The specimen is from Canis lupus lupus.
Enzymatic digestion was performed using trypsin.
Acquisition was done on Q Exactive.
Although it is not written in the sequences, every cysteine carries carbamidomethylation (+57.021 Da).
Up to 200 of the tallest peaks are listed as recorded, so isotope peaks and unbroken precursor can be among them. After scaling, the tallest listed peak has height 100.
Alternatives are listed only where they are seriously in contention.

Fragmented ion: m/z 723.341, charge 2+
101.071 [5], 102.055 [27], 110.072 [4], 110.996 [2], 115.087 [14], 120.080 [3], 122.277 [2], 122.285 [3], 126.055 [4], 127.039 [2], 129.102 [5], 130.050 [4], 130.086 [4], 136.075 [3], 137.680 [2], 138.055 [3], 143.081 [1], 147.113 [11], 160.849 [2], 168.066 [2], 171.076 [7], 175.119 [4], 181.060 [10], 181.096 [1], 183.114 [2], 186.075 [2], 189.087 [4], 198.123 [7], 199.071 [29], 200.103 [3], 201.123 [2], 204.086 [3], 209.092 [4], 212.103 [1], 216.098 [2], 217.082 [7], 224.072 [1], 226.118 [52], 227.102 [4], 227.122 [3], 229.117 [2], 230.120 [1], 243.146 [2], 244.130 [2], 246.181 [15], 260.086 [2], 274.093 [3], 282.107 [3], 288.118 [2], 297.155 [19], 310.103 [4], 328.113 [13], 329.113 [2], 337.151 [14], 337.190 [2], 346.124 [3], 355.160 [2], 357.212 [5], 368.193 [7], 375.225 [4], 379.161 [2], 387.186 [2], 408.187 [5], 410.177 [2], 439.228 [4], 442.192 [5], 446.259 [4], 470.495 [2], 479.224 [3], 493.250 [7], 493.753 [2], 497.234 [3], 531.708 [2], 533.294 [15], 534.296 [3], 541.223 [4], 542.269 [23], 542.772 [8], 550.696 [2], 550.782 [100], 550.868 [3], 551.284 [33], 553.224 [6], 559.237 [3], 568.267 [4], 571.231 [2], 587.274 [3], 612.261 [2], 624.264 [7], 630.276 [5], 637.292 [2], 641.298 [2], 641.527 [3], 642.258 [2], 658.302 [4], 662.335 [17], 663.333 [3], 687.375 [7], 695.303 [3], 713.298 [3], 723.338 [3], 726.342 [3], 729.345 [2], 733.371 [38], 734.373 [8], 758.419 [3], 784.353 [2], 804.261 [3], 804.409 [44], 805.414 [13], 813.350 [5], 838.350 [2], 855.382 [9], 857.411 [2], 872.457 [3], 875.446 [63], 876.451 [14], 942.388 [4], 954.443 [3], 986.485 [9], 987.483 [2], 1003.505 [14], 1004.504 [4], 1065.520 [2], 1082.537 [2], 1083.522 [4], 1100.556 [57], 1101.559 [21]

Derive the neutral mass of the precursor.
The expression (m/z − 1.00728) × 2 evaluates to 1444.667 Da.

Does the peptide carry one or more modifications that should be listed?
No, nothing to report.

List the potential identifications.
ESEPQAAAESAEVK, 0.99

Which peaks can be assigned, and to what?
101.071 Imm-Q, 102.055 a1, 115.087 int AA-CO, 129.102 y1-H2O, 130.086 y1-NH3, 143.081 int AA, 147.113 y1, 189.087 a2, 198.123 int PQ-CO, 199.071 b2-H2O, 200.103 int QA, 201.123 int EV-CO, 209.092 int EP-H2O, 217.082 b2, 226.118 int PQ, 227.102 int EP, 227.122 int PQ iso1, 229.117 int EV, 246.181 y2, 288.118 int AES, 297.155 int PQA, 328.113 b3-H2O, 329.113 b3-H2O iso1, 337.151 int EPQ-H2O, 346.124 b3, 355.160 int EPQ, 357.212 y3-H2O, 368.193 int PQAA, 375.225 y3, 387.186 int SAEV, 439.228 int PQAAA, 442.192 int SEPQ, 446.259 y4, 493.250 y10-H2O 2+, 493.753 y10-H2O 2+ iso1, 533.294 y5, 534.296 y5 iso1, 542.269 y11-NH3 2+, 542.772 y11-NH3 2+ iso1, 550.782 y11 2+, 551.284 y11 2+ iso1, 553.224 b5-H2O, 571.231 b5, 624.264 b6-H2O, 662.335 y6, 663.333 y6 iso1, 695.303 b7-H2O, 723.338 parent 2+, 733.371 y7, 734.373 y7 iso1, 784.353 b8, 804.409 y8, 805.414 y8 iso1, 875.446 y9, 876.451 y9 iso1, 986.485 y10-NH3, 987.483 y10-NH3 iso1, 1003.505 y10, 1004.504 y10 iso1, 1082.537 y11-H2O, 1083.522 y11-NH3, 1100.556 y11, 1101.559 y11 iso1

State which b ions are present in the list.
b2, b3, b5 and b8.

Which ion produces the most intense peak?
That's y11 2+ at m/z 550.782, in other words the last 11 residues (PQAAAESAEVK), charge 2+.